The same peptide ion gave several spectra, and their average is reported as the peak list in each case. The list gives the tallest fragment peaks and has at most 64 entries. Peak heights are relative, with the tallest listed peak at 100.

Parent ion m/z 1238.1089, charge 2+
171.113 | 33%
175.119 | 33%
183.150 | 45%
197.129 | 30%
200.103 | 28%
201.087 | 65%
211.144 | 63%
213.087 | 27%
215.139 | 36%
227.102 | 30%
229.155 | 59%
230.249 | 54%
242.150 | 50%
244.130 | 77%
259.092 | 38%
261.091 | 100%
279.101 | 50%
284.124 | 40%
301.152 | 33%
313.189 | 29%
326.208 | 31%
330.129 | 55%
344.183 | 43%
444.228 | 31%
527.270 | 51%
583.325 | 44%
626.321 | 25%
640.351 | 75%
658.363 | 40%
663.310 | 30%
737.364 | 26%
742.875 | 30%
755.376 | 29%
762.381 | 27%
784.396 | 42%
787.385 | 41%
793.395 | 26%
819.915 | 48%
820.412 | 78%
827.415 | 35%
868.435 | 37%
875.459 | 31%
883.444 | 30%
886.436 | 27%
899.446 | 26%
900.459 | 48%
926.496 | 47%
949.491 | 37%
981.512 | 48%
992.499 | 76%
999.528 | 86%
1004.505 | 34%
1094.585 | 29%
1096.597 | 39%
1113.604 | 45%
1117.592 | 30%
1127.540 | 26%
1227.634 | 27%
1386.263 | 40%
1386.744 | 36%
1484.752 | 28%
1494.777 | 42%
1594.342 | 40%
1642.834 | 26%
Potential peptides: {"LGAMATINQVIDQETAQLVAEEM": "highly likely, 90%"}
PTMs: none
Chemical formula: C104H175N27O38S2
Monoisotopic mass: 2474.2033 Da
Explained intensity: 33%
Protein match: Translation initiation factor IF-2 (infB, P0A705)
Protein positions: 339-361
Residues the ladder does not order: L1-G2, M4-A5, T6-I7, N8-Q9, I11-D12, Q13-E14, T15-E21, E22-M23
What each peak is: 279.10 is y2 +EM; 171.11 is b2 +LG; 242.15 is b3 +A; 444.23 is b5 +MA; 658.36 is b7 +TI; 900.46 is b9 +NQ; 999.53 is b10 +V; 1227.63 is b12 +ID; 1484.75 is b14 +QE; 261.09 is y2-H2O; 527.27 is b6-H2O; 640.35 is b7-H2O; 755.38 is b8-NH3; 883.44 is b9-NH3; 981.51 is b10-H2O; 1094.59 is b11-H2O; 301.15 is int TAQ; 313.19 is int AQL; 330.13 is int AEE

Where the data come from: This sample is of Escherichia coli origin. Fragmentation was carried out by HCD.